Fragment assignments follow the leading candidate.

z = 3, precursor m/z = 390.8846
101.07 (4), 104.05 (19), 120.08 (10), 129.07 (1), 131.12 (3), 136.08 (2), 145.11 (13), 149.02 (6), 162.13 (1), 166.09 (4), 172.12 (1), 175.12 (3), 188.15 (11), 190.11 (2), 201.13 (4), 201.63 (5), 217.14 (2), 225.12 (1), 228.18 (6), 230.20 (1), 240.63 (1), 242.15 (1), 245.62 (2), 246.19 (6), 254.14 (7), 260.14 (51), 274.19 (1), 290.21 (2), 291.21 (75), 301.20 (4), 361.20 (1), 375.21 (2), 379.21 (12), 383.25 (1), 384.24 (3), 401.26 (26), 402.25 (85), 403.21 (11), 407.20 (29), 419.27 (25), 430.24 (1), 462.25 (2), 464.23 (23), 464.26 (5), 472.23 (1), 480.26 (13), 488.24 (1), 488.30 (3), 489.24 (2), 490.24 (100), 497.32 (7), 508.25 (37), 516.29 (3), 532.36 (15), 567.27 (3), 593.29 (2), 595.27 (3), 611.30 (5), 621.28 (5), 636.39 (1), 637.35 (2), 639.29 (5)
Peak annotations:
ion	m/z
y1	291.21
y2	419.27
y3	532.36
b1	260.14
b2	407.20
b3	508.25
b4	639.29
y1-NH3	274.19
y2-H2O	401.26
y2-NH3	402.25
y2-NH3(2+)	201.63
b3-H2O	490.24
b4-H2O	621.28
a2	379.21
a3	480.26
a4	611.30
int. LQ	242.15
imm Q	101.07
imm M	104.05
imm F	120.08
intact tag	145.11
Assignment: (itraq4)-DFTMLQK(itraq4)
Confidence: confident, 99%
Mods: an iTRAQ 4-plex tag on the N-terminus and an iTRAQ 4-plex tag on K7; Calculated monoisotopic mass: 1169.6358 Da; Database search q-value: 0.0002; Stretches of unproven order: none

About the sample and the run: The sample was obtained from Mus musculus. The sample: material: sperm; itraq mix: Cmtm4 knockout and wild type. Proteins were cut into peptides with trypsin. Instrument of acquisition: Q Exactive.